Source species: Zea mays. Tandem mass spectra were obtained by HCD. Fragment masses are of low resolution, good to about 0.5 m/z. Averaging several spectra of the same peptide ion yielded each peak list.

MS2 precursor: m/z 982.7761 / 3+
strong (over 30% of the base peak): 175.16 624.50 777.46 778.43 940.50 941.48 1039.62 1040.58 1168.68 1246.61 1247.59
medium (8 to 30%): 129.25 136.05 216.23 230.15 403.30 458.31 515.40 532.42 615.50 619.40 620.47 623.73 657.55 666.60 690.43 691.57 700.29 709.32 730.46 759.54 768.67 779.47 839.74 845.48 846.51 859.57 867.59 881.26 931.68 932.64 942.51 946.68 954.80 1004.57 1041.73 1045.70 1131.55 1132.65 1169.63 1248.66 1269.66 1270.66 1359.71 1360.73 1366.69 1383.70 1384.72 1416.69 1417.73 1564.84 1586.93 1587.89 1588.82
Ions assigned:
175.16: y1+
403.30: y3+
532.42: y4+
619.40: y5+
690.43: y6+
777.46: y7+
940.50: y8+
1039.62: y9+
1168.68: y10+
1269.66: y11+
1383.70: y12+
1587.89: y14+
458.31: b4+
515.40: b5+
730.46: b7+
845.48: b8+
1131.55: b11+
1246.61: b12+
1359.71: b13+
1416.69: b14+
839.74: b16++
954.80: b18++
759.54: y7-H2O+
1366.69: y12-NH3+
136.05: imm Y
620.47: y5+ isotope
691.57: y6+ isotope
778.43: y7+ isotope
846.51: b8+ isotope
941.48: y8+ isotope
1040.58: y9+ isotope
1169.63: y10+ isotope
1247.59: b12+ isotope
1417.73: b14+ isotope
Leading candidate: PRGFGTNDNGDDIGFNTEVYSASEIDR
Estimated probability: 0.99
Chemical formula: C124H184N36O48; Explained intensity: 65%; Backbone bonds with an ion: 19 of 26; Residues the ladder does not order: P1-F4, T6-N7, N9-D11, I25-D26